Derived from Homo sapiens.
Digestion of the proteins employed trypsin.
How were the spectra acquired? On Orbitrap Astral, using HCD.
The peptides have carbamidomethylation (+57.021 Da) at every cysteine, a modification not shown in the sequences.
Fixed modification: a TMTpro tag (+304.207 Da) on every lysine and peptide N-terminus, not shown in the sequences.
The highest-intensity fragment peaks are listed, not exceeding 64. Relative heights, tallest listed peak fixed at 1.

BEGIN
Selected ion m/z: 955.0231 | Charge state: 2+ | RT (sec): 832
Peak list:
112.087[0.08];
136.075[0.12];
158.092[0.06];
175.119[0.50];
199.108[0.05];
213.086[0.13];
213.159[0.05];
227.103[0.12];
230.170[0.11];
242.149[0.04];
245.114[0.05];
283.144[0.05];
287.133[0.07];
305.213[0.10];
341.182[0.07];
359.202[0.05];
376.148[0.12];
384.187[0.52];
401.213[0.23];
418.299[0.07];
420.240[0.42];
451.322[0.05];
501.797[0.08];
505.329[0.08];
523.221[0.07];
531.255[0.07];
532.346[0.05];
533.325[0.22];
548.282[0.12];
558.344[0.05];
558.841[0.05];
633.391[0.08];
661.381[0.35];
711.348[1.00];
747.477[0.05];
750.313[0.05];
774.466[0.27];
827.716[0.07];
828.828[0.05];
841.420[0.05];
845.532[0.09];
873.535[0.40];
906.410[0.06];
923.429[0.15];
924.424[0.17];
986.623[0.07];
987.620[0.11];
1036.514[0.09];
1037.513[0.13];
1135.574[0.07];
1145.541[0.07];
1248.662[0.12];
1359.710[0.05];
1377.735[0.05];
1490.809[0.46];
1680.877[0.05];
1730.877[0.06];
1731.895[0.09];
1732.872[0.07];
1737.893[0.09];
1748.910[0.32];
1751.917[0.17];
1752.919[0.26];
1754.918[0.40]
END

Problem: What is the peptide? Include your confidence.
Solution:
* DLQLVLPDYFPER, probability 99%

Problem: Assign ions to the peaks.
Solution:
- immonium R-17, 112.087
- immonium Y, 136.075
- y1-17, 158.092
- y1, 175.119
- int. PE-28, 199.108
- int. PD, 213.086
- int. LV, 213.159
- int. PE, 227.103
- int. LQ, 242.149
- y2-17, 287.133
- whole tag, 305.213
- int. PDY, 376.148
- y3-17, 384.187
- y3, 401.213
- b1, 420.240
- a2, 505.329
- int. PDYF, 523.221
- y4-17, 531.255
- b2, 533.325
- y4, 548.282
- a3, 633.391
- b3, 661.381
- y5, 711.348
- b4, 774.466
- b5, 873.535
- y7, 923.429
- y7 iso1, 924.424
- b6, 986.623
- y8, 1036.514
- y9, 1135.574
- y10, 1248.662
- b10-18, 1490.809

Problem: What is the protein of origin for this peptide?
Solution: BTB/POZ domain-containing protein KCTD12 (KCTD12, Q96CX2), residues 98 to 110.